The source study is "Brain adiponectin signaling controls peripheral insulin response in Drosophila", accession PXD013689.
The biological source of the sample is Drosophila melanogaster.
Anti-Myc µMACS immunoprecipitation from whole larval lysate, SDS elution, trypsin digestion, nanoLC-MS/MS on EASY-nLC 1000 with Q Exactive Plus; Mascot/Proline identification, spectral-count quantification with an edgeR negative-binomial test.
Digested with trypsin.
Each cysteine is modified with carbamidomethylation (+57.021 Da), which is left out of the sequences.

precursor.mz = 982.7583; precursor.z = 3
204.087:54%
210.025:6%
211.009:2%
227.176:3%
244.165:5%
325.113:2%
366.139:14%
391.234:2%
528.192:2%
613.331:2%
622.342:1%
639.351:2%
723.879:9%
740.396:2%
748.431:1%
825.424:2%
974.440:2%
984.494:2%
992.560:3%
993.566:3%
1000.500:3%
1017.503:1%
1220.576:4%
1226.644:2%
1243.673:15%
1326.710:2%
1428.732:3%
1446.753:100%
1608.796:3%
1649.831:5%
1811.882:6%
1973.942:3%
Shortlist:
1. ILYN(HexNAc2Hex8)TTFFPK: 90%
PTMs: an N-glycan of composition HexNAc2Hex8 on N4; Molecular formula: C126H196N14O65; Precursor error: +2.3 ppm; Cleavages seen: 5 of 9; Protein's organism: Drosophila melanogaster; Neutral mass: 2945.253 Da; Order not fixed by the main ion series: Y3-N4, T6-F7, P9-K10
Fragment annotation: {"y2": 244.17, "y3": 391.23, "y5": 639.35, "y6": 740.40, "y8": 1017.50, "b2": 227.18, "HexNAc oxonium": 204.09, "HexHexNAc oxonium": 366.14, "Hex2HexNAc oxonium": 528.19, "Y0++": 622.34, "Y1++": 723.88, "Y2++": 825.42, "Y0": 1243.67, "Y1": 1446.75, "Y2": 1649.83, "Y3": 1811.88, "Y4": 1973.94}